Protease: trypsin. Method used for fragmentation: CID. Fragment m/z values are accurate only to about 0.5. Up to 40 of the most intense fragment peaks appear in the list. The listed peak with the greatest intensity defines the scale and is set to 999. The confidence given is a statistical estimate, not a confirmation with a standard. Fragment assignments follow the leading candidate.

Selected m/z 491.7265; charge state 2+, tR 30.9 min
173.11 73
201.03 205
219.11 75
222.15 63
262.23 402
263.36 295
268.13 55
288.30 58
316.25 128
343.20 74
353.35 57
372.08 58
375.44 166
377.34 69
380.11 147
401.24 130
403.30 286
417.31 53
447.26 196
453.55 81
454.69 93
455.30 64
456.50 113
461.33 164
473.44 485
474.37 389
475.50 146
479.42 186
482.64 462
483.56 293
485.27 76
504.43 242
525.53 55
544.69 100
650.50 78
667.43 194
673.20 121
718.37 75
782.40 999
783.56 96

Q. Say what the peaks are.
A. y6 = 782.40; precursor-18(2+) = 482.64; y4 = 504.43; b2 = 201.03; y5 = 667.43; b4 = 479.42; y3 = 375.44; b4-18 = 461.33; b3 = 316.25; y7(2+) = 456.50; y6 iso1 = 783.56; y5-17 = 650.50; a2 = 173.11

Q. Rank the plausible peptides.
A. AEDYESLR
Match confidence: very strong, 99%

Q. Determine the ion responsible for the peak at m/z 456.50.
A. The peak at m/z 456.50 comes from y7(2+), that is, the last 7 residues (EDYESLR), charge 2+.

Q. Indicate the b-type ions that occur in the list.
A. b2, b3 and b4.

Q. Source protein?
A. ATP-dependent helicase/nuclease subunit A (addA, A0A1M5ZV60, Butyrivibrio fibrisolvens), residues 267 to 274.